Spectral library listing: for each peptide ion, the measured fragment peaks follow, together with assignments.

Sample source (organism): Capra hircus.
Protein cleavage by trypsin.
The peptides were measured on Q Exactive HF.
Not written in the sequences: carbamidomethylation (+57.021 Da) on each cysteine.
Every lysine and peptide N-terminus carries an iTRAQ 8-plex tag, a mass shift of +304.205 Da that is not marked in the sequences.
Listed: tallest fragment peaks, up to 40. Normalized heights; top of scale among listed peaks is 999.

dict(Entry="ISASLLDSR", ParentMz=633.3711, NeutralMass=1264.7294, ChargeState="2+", mz=np.array([112.087, 130.061, 141.092, 145.101, 147.109, 158.093, 159.104, 175.119, 201.182, 203.184, 219.192, 244.139, 245.124, 246.108, 262.151, 304.225, 305.209, 341.182, 360.151, 377.178, 390.298, 418.293, 487.314, 490.260, 505.325, 576.365, 603.345, 645.382, 663.393, 690.378, 761.416, 776.476, 848.448, 943.522, 961.530, 1004.586, 1047.547, 1119.631, 1123.635, 1125.646]), intensity=np.array([42, 32, 56, 58, 85, 79, 41, 165, 82, 86, 42, 33, 82, 33, 999, 44, 69, 61, 40, 44, 46, 151, 31, 34, 40, 38, 31, 49, 78, 57, 61, 32, 247, 44, 341, 45, 31, 65, 71, 43]), assignment=["R-NH3 immonium", "", "", "", "", "y1-NH3", "", "y1", "", "", "", "y2-H2O", "y2-NH3", "internal-SAS", "y2", "", "", "", "y3-NH3", "y3", "a1", "b1", "b2-H2O", "y4", "b2", "b3", "y5", "b4-H2O", "b4", "y6", "y7", "b5", "y8", "", "", "b7", "", "", "", ""])
Match confidence: confident

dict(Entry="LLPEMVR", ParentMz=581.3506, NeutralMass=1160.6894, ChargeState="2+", mz=np.array([104.053, 139.087, 141.093, 145.101, 147.110, 149.117, 158.092, 175.119, 199.108, 201.183, 203.122, 203.183, 205.191, 219.193, 227.103, 257.161, 259.094, 304.225, 305.210, 358.143, 388.201, 390.300, 405.227, 418.293, 429.220, 457.213, 531.377, 534.271, 614.297, 631.324, 727.382, 744.406, 754.397, 757.468, 857.492, 943.518, 1013.600, 1015.589, 1019.598, 1021.596]), intensity=np.array([104, 80, 67, 111, 162, 64, 115, 642, 91, 208, 71, 144, 96, 77, 393, 104, 106, 79, 122, 325, 95, 106, 274, 633, 75, 99, 384, 77, 259, 626, 67, 382, 71, 191, 999, 60, 121, 150, 238, 116]), assignment=["M immonium", "", "", "", "", "", "y1-NH3", "y1", "internal-PE-CO", "", "", "", "", "", "internal-PE", "y2-NH3", "", "", "intact tag", "internal-PEM", "y3-NH3", "a1", "y3", "b1", "", "internal-PEMV", "b2", "y4", "y5-NH3", "y5", "y6-NH3", "y6", "", "b4", "", "", "", "", "", ""])
Match confidence: confident